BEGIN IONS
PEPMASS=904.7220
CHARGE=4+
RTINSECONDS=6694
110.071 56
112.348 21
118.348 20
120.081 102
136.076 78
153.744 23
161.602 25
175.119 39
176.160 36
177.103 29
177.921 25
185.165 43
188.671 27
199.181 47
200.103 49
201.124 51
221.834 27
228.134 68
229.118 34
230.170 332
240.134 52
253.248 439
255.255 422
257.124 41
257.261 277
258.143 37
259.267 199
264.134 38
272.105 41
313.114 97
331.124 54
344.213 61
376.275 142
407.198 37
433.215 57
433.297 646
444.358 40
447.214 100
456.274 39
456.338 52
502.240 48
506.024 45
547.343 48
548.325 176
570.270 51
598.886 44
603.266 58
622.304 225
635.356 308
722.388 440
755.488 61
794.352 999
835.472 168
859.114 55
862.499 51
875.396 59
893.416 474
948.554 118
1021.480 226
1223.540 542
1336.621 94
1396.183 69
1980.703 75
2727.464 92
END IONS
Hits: {"(+229.16)-NYDGDVQSDLLAQGFGSLGLMASVLLSSDGK(+229.16)": 0.90}
Precursor error: +1.2 ppm
Bonds covered: 14 of 30
Protein match: Isocitrate dehydrogenase [NADP] (KIW84_011413, A0A9D5BEU8)
Position in protein: 344-374
Order not fixed by the main ion series: Y2-D3, G4-D5, S8-D9, L11-V24
Peak identities: 794.35 -> b5, 433.30 -> y2, 1223.54 -> b9, 893.42 -> b6, 722.39 -> y5, 230.17 -> intact tag, 635.36 -> y4, 1021.48 -> b7, 622.30 -> b3, 548.33 -> y3, 835.47 -> y6, 376.28 -> y1, 948.55 -> y7, 120.08 -> immonium F, 313.11 -> internal QSD-18, 1336.62 -> b10, 136.08 -> immonium Y, 228.13 -> internal VQ, 344.21 -> b1, 331.12 -> internal QSD, 240.13 -> internal GSL-18, 201.12 -> internal SL, 200.10 -> internal AQ, 257.12 -> internal AQG, 258.14 -> internal GSL, 229.12 -> internal DL

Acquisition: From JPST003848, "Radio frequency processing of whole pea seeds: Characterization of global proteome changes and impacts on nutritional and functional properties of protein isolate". Sample organism: Lathyrus oleraceus subsp. oleraceus. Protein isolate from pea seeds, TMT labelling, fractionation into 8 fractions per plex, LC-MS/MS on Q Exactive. Experimental condition: material: seed protein isolate. Digestion enzyme: trypsin. Which instrument? Q Exactive.